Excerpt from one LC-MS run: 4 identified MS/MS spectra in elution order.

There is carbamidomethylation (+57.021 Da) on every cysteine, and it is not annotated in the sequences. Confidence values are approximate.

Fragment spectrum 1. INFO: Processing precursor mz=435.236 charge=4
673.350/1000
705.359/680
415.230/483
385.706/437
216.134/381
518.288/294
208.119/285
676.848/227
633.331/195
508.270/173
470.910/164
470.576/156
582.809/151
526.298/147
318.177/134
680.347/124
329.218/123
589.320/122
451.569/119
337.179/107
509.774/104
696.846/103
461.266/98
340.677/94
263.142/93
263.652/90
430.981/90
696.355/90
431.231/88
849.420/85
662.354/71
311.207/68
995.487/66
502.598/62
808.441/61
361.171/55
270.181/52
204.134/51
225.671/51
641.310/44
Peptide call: SKIGSTENLKHQPGGGK
ID confidence: 99%
Assignments: y2 at 204.134, y5^2 at 208.119, b2 at 216.134, b3-18 at 311.207, y4 at 318.177, b3 at 329.218, y7^2 at 340.677, y5 at 415.230, precursor-17^4 at 430.981, precursor-17^4 M+1 at 431.231, y13^3 at 451.569, y9^2 at 461.266, y14^3 at 470.576, y14^3 M+1 at 470.910, y15^3 at 508.270, y10-17^2 at 509.774, y10^2 at 518.288, y11^2 at 582.809, b11-18^2 at 589.320, y12^2 at 633.331, b12^2 at 662.354, y13^2 at 676.848, y7 at 680.347, y14-18^2 at 696.355, y14-17^2 at 696.846, y14^2 at 705.359, y8 at 808.441

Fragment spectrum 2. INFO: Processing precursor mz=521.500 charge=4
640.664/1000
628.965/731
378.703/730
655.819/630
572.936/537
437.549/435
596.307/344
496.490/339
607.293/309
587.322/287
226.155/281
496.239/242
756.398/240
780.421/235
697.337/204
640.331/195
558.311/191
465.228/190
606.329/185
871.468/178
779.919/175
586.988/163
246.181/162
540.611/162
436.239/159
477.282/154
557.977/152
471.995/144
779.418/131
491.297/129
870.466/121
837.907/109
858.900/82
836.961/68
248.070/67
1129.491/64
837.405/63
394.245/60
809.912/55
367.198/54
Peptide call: TPPAPKT[Phospho]PPSSGEPPKSGDR
ID confidence: 90%
Assignments: int PK at 226.155, b4 at 367.198, y7^2 at 378.703, int PAPK at 394.245, y13^3 at 437.549, int PPAPK at 491.297, y19^4 at 496.239, y19^4 M+1 at 496.490, y16^3 at 572.936, y12^2 at 607.293, y18^3 at 628.965, y13^2 at 655.819, y14-98^2 at 697.337, y7 at 756.398, y16-98^2 at 809.912, y16^2 at 858.900

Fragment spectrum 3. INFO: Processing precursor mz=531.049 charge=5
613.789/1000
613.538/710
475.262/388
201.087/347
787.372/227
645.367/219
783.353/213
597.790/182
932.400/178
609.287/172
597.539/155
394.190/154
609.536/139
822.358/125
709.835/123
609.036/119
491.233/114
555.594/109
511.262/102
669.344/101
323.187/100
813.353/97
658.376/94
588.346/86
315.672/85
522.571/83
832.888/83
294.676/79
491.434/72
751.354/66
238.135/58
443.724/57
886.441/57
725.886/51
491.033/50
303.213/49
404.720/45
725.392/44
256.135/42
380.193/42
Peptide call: AEPRQEFEVM[Oxidation]EDHAGTYGLGDRK
ID confidence: 90%
Assignments: b2 at 201.087, y4^2 at 238.135, y5^2 at 294.676, y2 at 303.213, y6^2 at 323.187, y7^2 at 404.720, y4 at 475.262, y21^5 at 491.033, y21^5 M+1 at 491.233, y21^5 M+2 at 491.434, int EPRQ at 511.262, y14^3 at 522.571, y15^3 at 555.594, y5 at 588.346, y6 at 645.367, y13^2 at 709.835, y14-64^2 at 751.354, y14^2 at 783.353, int PRQEFE at 787.372, y15^2 at 832.888

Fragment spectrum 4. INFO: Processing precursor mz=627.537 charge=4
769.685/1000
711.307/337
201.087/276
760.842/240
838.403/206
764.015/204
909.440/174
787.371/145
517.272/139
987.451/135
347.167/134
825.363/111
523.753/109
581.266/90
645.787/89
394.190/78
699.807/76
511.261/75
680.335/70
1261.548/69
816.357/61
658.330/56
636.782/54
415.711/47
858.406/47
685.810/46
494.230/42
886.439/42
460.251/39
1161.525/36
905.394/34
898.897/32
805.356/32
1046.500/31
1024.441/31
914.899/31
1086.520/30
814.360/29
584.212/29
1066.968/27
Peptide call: AEPRQEFEVMEDHAGTYGLGDR
ID confidence: 99%
Assignments: b2 at 201.087, y3 at 347.167, y4 at 460.251, b8^2 at 494.230, int EPRQ at 511.261, y5 at 517.272, y10^2 at 523.753, y11^2 at 581.266, y12-18^2 at 636.782, y12^2 at 645.787, int PRQEF at 658.330, y6 at 680.335, y13^2 at 711.307, y14^2 at 760.842, y20^3 at 769.685, int PRQEFE at 787.371, y15-18^2 at 816.357, y15^2 at 825.363, y8 at 838.403, b7 at 858.406, y16^2 at 898.897, b16-18^2 at 905.394, y9 at 909.440, b8 at 987.451, b18^2 at 1024.441, y10 at 1046.500, b9 at 1086.520, y11 at 1161.525

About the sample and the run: Species sampled: Homo sapiens. The sample: material: recombinant tau protein; treatment: GSK3β in vitro phosphorylation; tau isoform: 2N4R. Proteins were proteolysed with trypsin. Instrument and fragmentation method: Orbitrap Exploris 480, HCD.